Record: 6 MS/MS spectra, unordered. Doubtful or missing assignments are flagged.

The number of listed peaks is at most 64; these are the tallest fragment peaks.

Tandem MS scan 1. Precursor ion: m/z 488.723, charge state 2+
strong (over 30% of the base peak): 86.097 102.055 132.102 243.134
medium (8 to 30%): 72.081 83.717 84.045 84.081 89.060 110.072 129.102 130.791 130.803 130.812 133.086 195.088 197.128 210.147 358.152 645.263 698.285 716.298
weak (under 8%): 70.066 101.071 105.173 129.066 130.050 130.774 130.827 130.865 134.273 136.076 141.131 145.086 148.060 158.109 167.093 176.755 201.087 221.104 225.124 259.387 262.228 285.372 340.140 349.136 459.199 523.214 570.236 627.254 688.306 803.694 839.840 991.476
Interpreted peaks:
y1 +L	132.102
b2 +GH	195.088
b3 +Y	358.152
b4 +T	459.199
b6 +EG	645.263
b7 +A	716.298
y2-H2O	243.134
b3-H2O	340.140
b5-H2O	570.236
b6-H2O	627.254
b7-H2O	698.285
a2	167.093
a7	688.306
GA-CO internal	101.071
GA internal	129.066
AE internal	201.087
imm. E-H2O	84.045
imm. L/I	86.097
imm. E	102.055
imm. H	110.072
imm. Y	136.076
ID: GHYTEGAEL (confident)
Calculated monoisotopic mass: 975.4298 Da | Precursor neutral mass: 975.431 Da

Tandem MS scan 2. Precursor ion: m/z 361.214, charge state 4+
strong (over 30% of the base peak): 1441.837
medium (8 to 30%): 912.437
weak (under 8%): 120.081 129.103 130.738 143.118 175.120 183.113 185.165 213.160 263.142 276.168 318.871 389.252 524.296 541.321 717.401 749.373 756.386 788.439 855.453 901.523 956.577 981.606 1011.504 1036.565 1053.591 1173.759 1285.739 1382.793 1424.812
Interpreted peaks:
y1 +R	175.120
y2 +T	276.168
y3 +I	389.252
y6 +GRD	717.401
y7 +A	788.439
y8 +I	901.523
y11 +RLD	1285.739
b4	541.321
b9	1053.591
b4-NH3	524.296
b9-NH3	1036.565
p	1441.837
ID: RRLDIAGRDITR (confident)
Calculated monoisotopic mass: 1440.8273 Da | Organism: Homo sapiens | Precursor neutral mass: 1440.827 Da

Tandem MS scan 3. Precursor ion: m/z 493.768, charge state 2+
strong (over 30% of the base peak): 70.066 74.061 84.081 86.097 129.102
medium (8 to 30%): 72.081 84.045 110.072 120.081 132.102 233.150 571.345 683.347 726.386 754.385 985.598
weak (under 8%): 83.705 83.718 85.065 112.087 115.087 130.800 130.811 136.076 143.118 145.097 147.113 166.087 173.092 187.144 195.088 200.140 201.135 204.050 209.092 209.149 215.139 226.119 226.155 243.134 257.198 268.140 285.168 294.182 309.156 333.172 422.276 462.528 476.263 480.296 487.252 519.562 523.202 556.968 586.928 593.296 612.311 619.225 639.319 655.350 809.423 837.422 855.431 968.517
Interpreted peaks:
y1 +L	132.102
y2 +T	233.150
b2 +QR	285.168
b5 +PET	612.311
b6 +A	683.347
b7 +A	754.385
b8 +T	855.431
y2-H2O	215.139
b2-NH3	268.140
b6-H2O++	333.172
b8-H2O	837.422
a6	655.350
a7	726.386
imm. P	70.066
imm. T	74.061
imm. E-H2O	84.045
imm. L/I	86.097
imm. R-NH3	112.087
ID: QRPETAATL (confident)
Calculated monoisotopic mass: 985.5193 Da | Organism: Homo sapiens | Precursor neutral mass: 985.521 Da

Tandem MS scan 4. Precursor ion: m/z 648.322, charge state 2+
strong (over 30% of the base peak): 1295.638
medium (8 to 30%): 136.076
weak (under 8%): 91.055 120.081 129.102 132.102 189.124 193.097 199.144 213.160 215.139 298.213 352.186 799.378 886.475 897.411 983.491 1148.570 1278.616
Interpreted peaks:
y7	897.411
b8	983.491
p	1295.638
imm. F	120.081
ID: REIPSERDFF (possible)
Precursor neutral mass: 1294.629 Da

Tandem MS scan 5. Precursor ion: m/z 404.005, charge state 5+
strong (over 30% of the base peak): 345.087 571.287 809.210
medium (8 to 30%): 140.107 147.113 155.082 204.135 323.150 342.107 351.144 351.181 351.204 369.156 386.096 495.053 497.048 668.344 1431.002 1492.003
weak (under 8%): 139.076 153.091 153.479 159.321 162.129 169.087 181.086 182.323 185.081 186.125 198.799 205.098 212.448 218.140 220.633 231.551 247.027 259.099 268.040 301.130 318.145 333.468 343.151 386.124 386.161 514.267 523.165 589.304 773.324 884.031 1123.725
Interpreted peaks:
y1 +K	147.113
y2 +G	204.135
y3 +F	351.204
y4 +Y	514.267
y5 +G	571.287
y6 +P	668.344
y2-H2O	186.125
PGY internal	318.145
ID: HHRINFDKYHPGYFGK (probable)
Calculated monoisotopic mass: 2014.9914 Da | Organism: Homo sapiens | Precursor neutral mass: 2014.989 Da

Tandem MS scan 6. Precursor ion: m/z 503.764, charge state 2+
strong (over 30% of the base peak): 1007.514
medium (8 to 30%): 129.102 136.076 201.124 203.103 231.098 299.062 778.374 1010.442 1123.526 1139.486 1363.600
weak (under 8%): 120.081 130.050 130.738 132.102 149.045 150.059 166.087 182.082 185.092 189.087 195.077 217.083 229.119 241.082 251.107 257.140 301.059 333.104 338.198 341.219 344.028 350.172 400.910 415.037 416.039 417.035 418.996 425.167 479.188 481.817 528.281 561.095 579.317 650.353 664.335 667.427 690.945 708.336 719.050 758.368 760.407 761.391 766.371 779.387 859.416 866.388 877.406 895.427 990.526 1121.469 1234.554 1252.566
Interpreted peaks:
y1 +F	166.087
y3 +PS	350.172
y5 +TK	579.317
y6 +A	650.353
b2 +VE	229.119
y7-H2O	760.407
y7-NH3	761.391
a2	201.124
imm. F	120.081
ID: VEQATKPSF (probable)
Calculated monoisotopic mass: 1005.5131 Da | Precursor neutral mass: 1005.513 Da

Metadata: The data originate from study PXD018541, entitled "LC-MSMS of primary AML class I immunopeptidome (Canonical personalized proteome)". Organism: Homo sapiens. Digestion protocol: none (no protease). MS/MS acquired on Q Exactive HF.